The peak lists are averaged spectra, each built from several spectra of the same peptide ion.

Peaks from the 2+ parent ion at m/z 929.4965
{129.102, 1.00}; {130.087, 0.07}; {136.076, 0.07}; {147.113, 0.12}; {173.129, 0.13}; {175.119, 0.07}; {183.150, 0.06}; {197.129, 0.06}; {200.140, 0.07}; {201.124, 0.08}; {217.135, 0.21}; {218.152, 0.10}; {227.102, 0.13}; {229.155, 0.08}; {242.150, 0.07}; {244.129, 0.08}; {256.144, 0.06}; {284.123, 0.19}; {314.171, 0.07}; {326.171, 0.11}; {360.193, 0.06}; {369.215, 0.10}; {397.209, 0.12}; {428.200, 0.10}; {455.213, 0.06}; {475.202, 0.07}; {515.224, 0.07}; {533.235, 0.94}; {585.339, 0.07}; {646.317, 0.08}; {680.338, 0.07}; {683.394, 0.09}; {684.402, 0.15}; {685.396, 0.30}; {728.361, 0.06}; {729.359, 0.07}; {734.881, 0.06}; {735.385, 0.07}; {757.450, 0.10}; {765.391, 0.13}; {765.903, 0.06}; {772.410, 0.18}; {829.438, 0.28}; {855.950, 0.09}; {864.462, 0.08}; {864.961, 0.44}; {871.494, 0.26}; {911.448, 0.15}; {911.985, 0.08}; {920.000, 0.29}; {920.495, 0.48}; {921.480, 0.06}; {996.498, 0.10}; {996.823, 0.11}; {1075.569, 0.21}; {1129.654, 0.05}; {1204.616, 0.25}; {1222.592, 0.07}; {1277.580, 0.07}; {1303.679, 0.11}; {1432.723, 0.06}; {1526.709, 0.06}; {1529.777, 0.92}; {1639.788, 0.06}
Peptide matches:
* SIKPEVEFGVSPAGVWR (prob. 0.99)
Mods: none
Formula: C86H132N22O24
Monoisotopic mass: 1856.9785 Da
Explained intensity: 32%
Cleavages seen: 8 of 16
Order taken from the database: S1-I2, F8-V10, S11-W16
Labelled peaks:
{129.102, 1.00} ?; {130.087, 0.07} ?; {136.076, 0.07} ?; {147.113, 0.12} ?; {173.129, 0.13} a2; {175.119, 0.07} y1; {183.150, 0.06} ?; {197.129, 0.06} ?; {200.140, 0.07} ?; {201.124, 0.08} b2; {217.135, 0.21} ?; {218.152, 0.10} ?; {227.102, 0.13} ?; {229.155, 0.08} ?; {242.150, 0.07} ?; {244.129, 0.08} internal GVS; {256.144, 0.06} ?; {284.123, 0.19} ?; {314.171, 0.07} ?; {326.171, 0.11} internal PEV; {360.193, 0.06} ?; {369.215, 0.10} ?; {397.209, 0.12} ?; {428.200, 0.10} ?; {455.213, 0.06} internal PEVE; {475.202, 0.07} ?; {515.224, 0.07} ?; {533.235, 0.94} ?; {585.339, 0.07} ?; {646.317, 0.08} ?; {680.338, 0.07} ?; {683.394, 0.09} ?; {684.402, 0.15} ?; {685.396, 0.30} ?; {728.361, 0.06} ?; {729.359, 0.07} ?; {734.881, 0.06} ?; {735.385, 0.07} ?; {757.450, 0.10} ?; {765.391, 0.13} y14++; {765.903, 0.06} y14++ iso1; {772.410, 0.18} y7; {829.438, 0.28} y15++; {855.950, 0.09} ?; {864.462, 0.08} ?; {864.961, 0.44} ?; {871.494, 0.26} ?; {911.448, 0.15} ?; {911.985, 0.08} ?; {920.000, 0.29} ?; {920.495, 0.48} p-H2O++; {921.480, 0.06} ?; {996.498, 0.10} ?; {996.823, 0.11} ?; {1075.569, 0.21} y10; {1129.654, 0.05} ?; {1204.616, 0.25} y11; {1222.592, 0.07} ?; {1277.580, 0.07} ?; {1303.679, 0.11} y12; {1432.723, 0.06} y13; {1526.709, 0.06} ?; {1529.777, 0.92} y14; {1639.788, 0.06} ?

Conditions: Material from Escherichia coli was analysed. Frag. method: HCD.